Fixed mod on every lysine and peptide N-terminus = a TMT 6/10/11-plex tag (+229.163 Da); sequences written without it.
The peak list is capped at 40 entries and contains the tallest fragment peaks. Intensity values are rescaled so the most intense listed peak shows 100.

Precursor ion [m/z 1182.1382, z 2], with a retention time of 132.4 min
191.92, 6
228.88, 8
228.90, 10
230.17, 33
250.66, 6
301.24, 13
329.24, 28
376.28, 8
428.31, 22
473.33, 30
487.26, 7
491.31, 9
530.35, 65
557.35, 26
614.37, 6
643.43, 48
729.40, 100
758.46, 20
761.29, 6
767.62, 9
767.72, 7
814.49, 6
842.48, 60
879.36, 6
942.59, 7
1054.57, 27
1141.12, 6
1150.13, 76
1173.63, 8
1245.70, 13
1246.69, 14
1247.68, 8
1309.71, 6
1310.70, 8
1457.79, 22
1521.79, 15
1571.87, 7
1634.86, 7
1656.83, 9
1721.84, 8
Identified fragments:
| m/z | ion |
|---|---|
| 230.17 | intact tag |
| 301.24 | a1+ |
| 329.24 | b1+ |
| 376.28 | y1+ |
| 428.31 | b2+ |
| 473.33 | y2+ |
| 530.35 | y3+ |
| 557.35 | b3+ |
| 614.37 | b4+ |
| 643.43 | y4+ |
| 729.40 | b5+ |
| 758.46 | y5+ |
| 814.49 | a6+ |
| 842.48 | b6+ |
| 942.59 | y7+ |
| 1054.57 | b8+ |
| 1150.13 | precursor-CH4SO++ |
| 1245.70 | y10-CH4SO+ |
| 1246.69 | y10-CH4SO+ 13C |
| 1309.71 | y10+ |
| 1310.70 | y10+ 13C |
| 1457.79 | y12-CH4SO+ |
| 1521.79 | y12+ |
| 1634.86 | y13+ |
| 1656.83 | b14-CH4SO+ |
Top hit: VVEGDIPDGYM[Oxidation]ALDIGPK
Est. probability: 99%
Modified residues: oxidation on M11
Chemical formula: C100[13C]8H173N21[15N]2O33S
Precursor error: +5.2 ppm
Share of listed intensity explained: 86%
Backbone bonds with an ion: 13 of 17
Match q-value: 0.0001
Protein match: Phosphoglycerate kinase (pgk, A0A0E3D3P6)
Protein's organism: Lacticaseibacillus rhamnosus
Observed mass: 2362.262 Da
Residues the ladder does not order: P7-D8, G9-M11, A12-L13

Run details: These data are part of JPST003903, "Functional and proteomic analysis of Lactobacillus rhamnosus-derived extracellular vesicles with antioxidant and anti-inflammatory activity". Sample origin: Lacticaseibacillus rhamnosus. Experimental condition: strain: BS-Pro-8 (KCTC 15876BP); material: bacterial vesicles (extracellular vesicles and cell-derived vesicles, pooled); method: TMT 6-plex, nano-LC C18, Orbitrap Exploris 480; tmt channels: extracellular vesicles and cell-derived vesicles. Digestion of the proteins employed trypsin. Peptides were fragmented with HCD.